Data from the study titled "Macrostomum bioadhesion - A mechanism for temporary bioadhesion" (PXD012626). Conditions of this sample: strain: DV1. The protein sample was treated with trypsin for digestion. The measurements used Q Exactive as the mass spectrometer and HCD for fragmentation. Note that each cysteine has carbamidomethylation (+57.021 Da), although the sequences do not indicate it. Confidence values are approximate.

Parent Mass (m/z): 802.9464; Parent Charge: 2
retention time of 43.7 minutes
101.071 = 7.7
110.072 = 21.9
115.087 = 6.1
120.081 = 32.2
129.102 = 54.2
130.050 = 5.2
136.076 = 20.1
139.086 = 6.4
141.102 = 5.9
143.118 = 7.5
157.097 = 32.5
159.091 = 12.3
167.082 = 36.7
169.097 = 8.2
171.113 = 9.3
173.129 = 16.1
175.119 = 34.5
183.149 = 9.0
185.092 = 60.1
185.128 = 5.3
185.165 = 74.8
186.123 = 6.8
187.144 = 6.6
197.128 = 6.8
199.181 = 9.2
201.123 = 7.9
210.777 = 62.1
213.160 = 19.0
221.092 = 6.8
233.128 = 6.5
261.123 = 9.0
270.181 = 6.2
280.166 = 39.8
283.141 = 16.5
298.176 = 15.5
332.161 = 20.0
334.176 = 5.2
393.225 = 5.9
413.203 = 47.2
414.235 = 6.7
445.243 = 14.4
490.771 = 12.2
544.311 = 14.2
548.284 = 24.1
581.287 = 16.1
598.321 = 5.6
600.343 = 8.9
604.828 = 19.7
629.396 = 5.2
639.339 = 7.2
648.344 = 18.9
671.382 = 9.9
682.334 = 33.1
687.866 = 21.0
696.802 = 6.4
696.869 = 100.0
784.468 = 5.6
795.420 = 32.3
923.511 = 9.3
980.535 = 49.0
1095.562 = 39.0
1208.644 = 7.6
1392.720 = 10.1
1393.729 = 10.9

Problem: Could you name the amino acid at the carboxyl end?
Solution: Arginine, written R.

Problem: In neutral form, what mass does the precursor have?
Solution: Applying (m/z − 1.00728) × 2 yields 1603.878 Da.

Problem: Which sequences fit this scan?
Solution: VIPSLN[Deamidated]GKLTGMAFR
P(correct): 99%

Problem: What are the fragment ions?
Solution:
696.869,y13++
185.165,a2
185.092,internal-PS
980.535,y9
413.203,internal-PSLN[Deamidated]
280.166,internal-IPS-H2O
1095.562,y10
167.082,internal-PS-H2O
175.119,y1
682.334,y6
157.097,internal-PS-CO
795.420,y7
120.081,F immonium
548.284,y10++
687.866,y13-H2O++
604.828,y11++
213.160,b2
648.344,y12++
581.287,y5
173.129,internal-SL-CO
298.176,internal-IPS
490.771,y9++
1393.729,y13 iso1
1392.720,y13
923.511,y8
201.123,internal-SL
1208.644,y11
639.339,y12-H2O++
186.123,internal-GK
414.235,internal-LN[Deamidated]GK
393.225,y3
598.321,b12-NH3++

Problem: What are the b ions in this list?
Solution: b2.

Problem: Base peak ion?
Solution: Peak at m/z 696.869, assigned y13++: the last 13 residues (PSLNGKLTGMAFR), charge 2+.